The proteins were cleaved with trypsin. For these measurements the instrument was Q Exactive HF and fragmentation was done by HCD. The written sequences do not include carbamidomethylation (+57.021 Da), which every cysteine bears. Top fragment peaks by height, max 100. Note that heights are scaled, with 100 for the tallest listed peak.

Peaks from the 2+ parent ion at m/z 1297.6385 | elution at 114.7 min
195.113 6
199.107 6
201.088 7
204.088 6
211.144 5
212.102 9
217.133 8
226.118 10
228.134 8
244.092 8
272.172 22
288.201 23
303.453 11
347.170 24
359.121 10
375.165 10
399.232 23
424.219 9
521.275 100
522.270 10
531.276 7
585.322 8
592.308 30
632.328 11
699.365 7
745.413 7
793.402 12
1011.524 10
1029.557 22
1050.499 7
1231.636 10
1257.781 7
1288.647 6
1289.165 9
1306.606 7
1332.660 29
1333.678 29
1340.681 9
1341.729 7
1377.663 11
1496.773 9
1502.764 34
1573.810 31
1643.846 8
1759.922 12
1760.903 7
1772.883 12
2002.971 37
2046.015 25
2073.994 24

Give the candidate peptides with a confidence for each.
- RLEWPLSEVTEGVFETEAPGGYK (99%)

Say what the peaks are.
212.10 internal PGG, 226.12 internal APG, 375.17 internal PGGY, 399.23 b3, 424.22 y4, 521.28 y5, 592.31 y6, 1011.52 b8, 1288.65 p-H2O++, 1340.68 b11, 1496.77 b13, 1643.85 b14, 1772.88 b15, 2002.97 b17, 2046.02 a18, 2073.99 b18

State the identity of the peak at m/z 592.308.
The peak at m/z 592.308 comes from y6, that is, the last 6 residues (APGGYK), charge 1+.

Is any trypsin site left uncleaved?
Yes; the enzyme missed 1, after R1.

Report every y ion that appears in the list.
y4, y5 and y6.